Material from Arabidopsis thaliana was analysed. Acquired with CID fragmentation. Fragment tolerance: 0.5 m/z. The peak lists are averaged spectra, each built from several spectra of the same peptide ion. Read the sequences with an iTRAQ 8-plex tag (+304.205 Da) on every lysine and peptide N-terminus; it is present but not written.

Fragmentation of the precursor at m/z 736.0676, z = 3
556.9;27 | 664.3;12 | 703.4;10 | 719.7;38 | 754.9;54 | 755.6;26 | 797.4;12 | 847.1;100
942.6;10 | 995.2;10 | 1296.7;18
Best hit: QAAVVHSDDLPALAPQNR - fairly high
Modified residues: only the fixed ones
Chemical formula: C88[13C]7H156N29[15N]O30
Explained intensity: 75%
Bonds covered: 5 of 17
Organism: Arabidopsis thaliana
Order not fixed by the main ion series: Q1-H6, S7-D8, D9-P11, L13-A14, P15-R18
Fragment ions:
* 556.9 = b8²⁺
* 719.7 = b11²⁺
* 754.9 = b12²⁺
* 847.1 = b14²⁺
* 1296.7 = y12